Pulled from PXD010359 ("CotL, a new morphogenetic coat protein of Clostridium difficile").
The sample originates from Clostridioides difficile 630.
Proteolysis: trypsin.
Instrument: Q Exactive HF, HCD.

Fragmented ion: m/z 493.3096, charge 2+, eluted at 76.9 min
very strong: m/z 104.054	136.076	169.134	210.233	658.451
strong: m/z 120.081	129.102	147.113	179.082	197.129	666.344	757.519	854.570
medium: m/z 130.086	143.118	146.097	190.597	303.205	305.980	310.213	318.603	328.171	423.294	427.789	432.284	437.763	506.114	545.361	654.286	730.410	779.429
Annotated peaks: 104.054 (imm(M)), 129.102 (y1-H2O), 130.086 (y1-NH3), 147.113 (y1), 169.134 (internal-PV-CO), 197.129 (internal-PV), 310.213 (internal-PVL), 328.171 (b3), 423.294 (internal-PVLL), 427.789 (y8 2+), 432.284 (y4), 545.361 (y5), 658.451 (y6), 757.519 (y7), 854.570 (y8)
Peptide call: MPVLLTAIK (confidence 0.99)
Mods: none
Calculated monoisotopic mass: 984.6042 Da
Precursor error: +0.5 ppm
Intensity explained: 57%
Protein: Electron transfer flavoprotein small subunit (etfB2, Q18A02)
Organism: Clostridioides difficile
Residues the ladder does not order: T6-I8